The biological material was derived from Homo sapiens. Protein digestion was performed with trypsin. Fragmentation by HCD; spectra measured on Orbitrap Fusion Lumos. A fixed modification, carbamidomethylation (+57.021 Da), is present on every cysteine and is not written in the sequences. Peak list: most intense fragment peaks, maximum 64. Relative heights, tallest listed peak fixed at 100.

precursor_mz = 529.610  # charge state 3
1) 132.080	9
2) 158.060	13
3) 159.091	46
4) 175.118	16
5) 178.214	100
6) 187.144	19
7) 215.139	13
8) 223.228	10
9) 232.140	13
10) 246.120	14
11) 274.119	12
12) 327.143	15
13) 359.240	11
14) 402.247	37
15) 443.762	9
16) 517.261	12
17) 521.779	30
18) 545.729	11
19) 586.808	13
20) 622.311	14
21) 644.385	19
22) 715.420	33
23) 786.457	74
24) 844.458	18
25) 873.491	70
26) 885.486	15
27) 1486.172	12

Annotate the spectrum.
y1 at 175.118, a2 at 187.144, b2 at 215.139, y3 at 359.240, y9++ at 586.808, y10++ at 622.311, y6 at 844.458

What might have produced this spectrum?
LTEAAEQNK(+114.04)EAIR (prob. 99%)